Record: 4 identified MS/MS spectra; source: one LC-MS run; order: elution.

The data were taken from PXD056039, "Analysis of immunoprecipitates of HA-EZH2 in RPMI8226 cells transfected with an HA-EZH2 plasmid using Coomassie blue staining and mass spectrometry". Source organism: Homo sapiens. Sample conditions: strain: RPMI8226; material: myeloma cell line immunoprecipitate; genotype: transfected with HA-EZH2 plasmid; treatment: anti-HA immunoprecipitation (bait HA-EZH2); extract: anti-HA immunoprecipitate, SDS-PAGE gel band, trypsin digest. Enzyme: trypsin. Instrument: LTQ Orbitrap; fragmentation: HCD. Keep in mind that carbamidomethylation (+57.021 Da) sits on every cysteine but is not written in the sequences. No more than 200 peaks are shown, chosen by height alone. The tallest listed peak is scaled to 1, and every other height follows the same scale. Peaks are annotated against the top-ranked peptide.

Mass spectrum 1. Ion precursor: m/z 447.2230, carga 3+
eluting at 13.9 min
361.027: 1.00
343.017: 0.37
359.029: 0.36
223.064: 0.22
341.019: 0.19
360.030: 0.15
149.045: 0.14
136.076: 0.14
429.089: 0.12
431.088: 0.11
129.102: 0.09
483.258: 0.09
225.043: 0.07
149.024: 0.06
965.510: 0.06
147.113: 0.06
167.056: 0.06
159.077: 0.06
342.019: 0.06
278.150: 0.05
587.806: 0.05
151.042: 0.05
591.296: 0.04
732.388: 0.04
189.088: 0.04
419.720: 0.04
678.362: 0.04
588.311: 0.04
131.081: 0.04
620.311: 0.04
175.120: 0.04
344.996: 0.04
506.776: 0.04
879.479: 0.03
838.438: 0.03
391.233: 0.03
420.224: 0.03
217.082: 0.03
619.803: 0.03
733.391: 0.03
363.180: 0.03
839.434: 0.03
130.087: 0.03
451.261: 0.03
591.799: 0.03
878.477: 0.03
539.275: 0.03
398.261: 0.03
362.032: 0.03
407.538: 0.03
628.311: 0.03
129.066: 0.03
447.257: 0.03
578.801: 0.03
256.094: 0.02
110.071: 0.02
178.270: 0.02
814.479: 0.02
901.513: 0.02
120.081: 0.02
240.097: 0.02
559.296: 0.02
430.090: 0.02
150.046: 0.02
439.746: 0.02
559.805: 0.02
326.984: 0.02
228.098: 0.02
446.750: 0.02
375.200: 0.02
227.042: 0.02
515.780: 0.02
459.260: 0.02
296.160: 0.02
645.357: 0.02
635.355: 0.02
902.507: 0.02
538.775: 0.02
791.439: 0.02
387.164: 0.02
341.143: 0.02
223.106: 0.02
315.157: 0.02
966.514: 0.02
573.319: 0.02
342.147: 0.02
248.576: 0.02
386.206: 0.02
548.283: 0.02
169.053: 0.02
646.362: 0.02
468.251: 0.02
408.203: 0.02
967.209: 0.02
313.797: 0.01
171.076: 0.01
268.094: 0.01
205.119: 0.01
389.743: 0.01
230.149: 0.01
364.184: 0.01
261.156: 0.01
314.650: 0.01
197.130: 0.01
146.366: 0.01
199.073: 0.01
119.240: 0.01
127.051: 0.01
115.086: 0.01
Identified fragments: 129.102 -> y1-H2O; 130.087 -> y1-NH3; 131.081 -> a2; 147.113 -> y1; 159.077 -> b2; 228.098 -> b3-H2O; 230.149 -> y2-CH4SO; 439.746 -> y7²⁺; 451.261 -> y8-CH4SO²⁺; 483.258 -> y8²⁺; 538.775 -> y9-H2O²⁺; 559.296 -> y10-CH4SO²⁺; 587.806 -> y11-CH4SO²⁺; 588.311 -> y11-CH4SO²⁺ isotope; 591.296 -> y10²⁺; 591.799 -> y10²⁺ isotope; 619.803 -> y11²⁺; 678.362 -> y5; 791.439 -> y6; 814.479 -> y7-CH4SO; 878.477 -> y7; 901.513 -> y8-CH4SO; 965.510 -> y8; 966.514 -> y8 isotope
Peptide: TGSESSIDRLM[Oxidation]K - very likely

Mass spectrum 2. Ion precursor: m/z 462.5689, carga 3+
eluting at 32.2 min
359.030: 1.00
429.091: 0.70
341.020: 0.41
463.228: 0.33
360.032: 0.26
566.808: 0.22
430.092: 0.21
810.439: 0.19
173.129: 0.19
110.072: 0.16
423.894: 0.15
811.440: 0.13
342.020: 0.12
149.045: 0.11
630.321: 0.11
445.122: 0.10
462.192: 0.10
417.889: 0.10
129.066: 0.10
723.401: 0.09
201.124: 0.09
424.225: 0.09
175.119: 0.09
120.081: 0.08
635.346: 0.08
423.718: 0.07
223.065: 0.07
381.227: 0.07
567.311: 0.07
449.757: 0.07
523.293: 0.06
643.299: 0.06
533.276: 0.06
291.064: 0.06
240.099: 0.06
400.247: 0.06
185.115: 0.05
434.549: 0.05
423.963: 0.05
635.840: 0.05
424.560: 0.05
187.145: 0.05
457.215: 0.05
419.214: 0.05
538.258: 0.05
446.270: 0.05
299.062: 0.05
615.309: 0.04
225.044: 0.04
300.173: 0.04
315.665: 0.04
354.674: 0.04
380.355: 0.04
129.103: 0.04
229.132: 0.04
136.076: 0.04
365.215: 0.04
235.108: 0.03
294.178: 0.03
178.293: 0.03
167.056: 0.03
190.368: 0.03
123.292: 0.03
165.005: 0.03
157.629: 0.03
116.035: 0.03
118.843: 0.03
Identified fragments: 175.119 -> y1; 315.665 -> y6²⁺; 457.215 -> b4; 533.276 -> y5; 615.309 -> y11²⁺; 630.321 -> y6; 643.299 -> b5
Peptide: RNDAWLPGEATR - very likely

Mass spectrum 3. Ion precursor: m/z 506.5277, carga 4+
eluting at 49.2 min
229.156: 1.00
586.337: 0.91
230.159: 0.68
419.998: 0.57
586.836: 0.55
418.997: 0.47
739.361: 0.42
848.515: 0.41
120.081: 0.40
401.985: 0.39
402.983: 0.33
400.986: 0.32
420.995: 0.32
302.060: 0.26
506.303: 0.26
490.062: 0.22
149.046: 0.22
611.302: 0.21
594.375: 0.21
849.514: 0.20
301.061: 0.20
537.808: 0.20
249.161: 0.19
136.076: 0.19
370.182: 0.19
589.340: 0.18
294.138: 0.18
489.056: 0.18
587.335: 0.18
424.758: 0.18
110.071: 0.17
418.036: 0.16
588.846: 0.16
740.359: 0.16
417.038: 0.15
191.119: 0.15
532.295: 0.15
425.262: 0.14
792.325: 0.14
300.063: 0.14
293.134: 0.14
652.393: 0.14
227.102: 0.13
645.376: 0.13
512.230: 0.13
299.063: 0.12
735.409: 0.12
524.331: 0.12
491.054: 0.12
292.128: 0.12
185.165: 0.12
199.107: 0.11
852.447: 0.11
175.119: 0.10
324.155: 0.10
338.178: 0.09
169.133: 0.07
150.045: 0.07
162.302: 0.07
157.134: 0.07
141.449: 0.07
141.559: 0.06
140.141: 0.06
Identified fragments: 110.071 -> H immonium; 175.119 -> y1; 324.155 -> internal PPE; 370.182 -> b6²⁺; 424.758 -> y7²⁺; 425.262 -> y7²⁺ isotope; 512.230 -> b4; 524.331 -> y4; 537.808 -> y9²⁺; 586.337 -> y10²⁺; 586.836 -> y10²⁺ isotope; 587.335 -> y10²⁺ 2nd isotope; 611.302 -> b5; 652.393 -> y5; 739.361 -> b6; 740.359 -> b6 isotope; 848.515 -> y7; 849.514 -> y7 isotope; 852.447 -> b7
Peptide: M[Oxidation]QHVVQLPPEPVQVLHR - near certain

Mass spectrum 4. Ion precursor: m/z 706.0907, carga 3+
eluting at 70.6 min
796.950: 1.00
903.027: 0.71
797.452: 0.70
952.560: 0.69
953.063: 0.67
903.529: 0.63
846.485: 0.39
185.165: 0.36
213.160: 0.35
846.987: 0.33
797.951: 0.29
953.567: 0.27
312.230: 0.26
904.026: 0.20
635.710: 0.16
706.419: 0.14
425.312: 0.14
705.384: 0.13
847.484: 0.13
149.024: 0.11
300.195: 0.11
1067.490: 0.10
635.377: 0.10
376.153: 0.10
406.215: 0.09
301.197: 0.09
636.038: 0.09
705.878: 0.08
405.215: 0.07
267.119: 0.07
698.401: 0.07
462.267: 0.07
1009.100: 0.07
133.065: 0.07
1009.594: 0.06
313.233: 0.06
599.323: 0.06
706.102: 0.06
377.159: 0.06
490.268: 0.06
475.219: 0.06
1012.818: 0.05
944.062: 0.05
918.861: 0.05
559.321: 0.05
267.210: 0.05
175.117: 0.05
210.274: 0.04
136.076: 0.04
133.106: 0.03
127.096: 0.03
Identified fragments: 175.117 -> y1; 185.165 -> a2; 213.160 -> b2; 312.230 -> b3; 313.233 -> b3 isotope; 405.215 -> y7-NH3²⁺; 425.312 -> b4; 462.267 -> y4; 490.268 -> y9-NH3²⁺; 599.323 -> y5; 635.377 -> y17³⁺; 635.710 -> y17³⁺ isotope; 698.401 -> y6; 796.950 -> y14²⁺; 797.452 -> y14²⁺ isotope; 797.951 -> y14²⁺ 2nd isotope; 846.485 -> y15²⁺; 846.987 -> y15²⁺ isotope; 847.484 -> y15²⁺ 2nd isotope; 903.027 -> y16²⁺; 903.529 -> y16²⁺ isotope; 904.026 -> y16²⁺ 2nd isotope; 952.560 -> y17²⁺; 953.063 -> y17²⁺ isotope; 953.567 -> y17²⁺ 2nd isotope; 1009.100 -> y18²⁺; 1009.594 -> y18²⁺ isotope
Peptide: VLVLVPTRELGIQVHSVTR - near certain